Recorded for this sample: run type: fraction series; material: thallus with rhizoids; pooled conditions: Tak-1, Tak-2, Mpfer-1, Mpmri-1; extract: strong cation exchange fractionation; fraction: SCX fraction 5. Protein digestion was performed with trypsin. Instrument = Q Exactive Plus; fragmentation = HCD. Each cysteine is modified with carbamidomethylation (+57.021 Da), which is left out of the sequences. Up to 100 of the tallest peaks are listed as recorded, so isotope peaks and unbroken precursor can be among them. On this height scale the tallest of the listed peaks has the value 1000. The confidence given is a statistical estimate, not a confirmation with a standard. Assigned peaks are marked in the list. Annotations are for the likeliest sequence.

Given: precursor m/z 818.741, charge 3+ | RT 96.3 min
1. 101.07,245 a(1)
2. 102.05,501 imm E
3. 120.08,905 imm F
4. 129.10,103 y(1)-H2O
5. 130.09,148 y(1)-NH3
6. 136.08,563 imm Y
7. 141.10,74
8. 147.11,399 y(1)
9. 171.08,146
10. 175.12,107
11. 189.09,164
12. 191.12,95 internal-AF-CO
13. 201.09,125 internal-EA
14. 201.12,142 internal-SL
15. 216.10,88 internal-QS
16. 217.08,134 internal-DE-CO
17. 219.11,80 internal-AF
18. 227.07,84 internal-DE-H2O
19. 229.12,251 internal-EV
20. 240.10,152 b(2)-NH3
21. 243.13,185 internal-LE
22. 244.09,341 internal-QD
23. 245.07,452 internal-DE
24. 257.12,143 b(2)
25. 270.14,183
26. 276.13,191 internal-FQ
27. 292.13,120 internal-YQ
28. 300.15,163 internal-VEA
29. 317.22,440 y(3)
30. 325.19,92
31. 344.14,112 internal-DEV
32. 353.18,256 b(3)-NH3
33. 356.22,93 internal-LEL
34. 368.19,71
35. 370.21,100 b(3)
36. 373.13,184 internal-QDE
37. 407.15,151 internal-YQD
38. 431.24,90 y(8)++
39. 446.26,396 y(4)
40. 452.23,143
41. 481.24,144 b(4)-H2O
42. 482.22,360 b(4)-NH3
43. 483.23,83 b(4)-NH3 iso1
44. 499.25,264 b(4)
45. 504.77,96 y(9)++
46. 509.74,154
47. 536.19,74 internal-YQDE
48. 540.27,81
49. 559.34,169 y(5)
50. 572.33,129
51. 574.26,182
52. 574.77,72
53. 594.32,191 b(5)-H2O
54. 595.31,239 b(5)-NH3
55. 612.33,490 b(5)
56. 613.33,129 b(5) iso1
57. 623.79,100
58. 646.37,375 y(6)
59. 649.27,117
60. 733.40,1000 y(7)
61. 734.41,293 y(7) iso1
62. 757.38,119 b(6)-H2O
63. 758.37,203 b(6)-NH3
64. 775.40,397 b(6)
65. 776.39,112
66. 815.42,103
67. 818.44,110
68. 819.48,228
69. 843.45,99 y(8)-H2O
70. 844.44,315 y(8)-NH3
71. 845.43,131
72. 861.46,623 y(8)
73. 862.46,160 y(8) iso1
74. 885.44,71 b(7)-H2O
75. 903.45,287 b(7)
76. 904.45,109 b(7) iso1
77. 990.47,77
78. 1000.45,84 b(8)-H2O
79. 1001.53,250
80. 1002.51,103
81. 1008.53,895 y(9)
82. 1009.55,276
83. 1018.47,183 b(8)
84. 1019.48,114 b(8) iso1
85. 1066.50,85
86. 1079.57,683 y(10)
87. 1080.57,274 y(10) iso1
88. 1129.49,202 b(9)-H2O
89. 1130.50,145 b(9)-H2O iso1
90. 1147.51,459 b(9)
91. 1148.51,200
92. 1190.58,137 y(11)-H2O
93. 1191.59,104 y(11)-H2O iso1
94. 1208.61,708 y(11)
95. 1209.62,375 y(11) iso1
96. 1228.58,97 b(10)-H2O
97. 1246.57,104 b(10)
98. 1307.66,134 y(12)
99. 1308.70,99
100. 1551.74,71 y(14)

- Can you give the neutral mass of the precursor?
  That works out to 2453.201 Da: (m/z − 1.00728) × 3.

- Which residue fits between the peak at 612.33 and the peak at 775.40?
  The separation is 163.07, consistent with tyrosine (Y) at residue mass 163.06.

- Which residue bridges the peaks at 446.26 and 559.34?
  A gap of 113.08 fits leucine or isoleucine (L/I), residue mass 113.08.

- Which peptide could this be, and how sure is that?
  QQLELYQDEVEAFQSSLEGLK (confidence 0.99)

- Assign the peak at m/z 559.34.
  The ion y(5) gives the peak at m/z 559.34; it corresponds to the last 5 residues (LEGLK), charge 1+.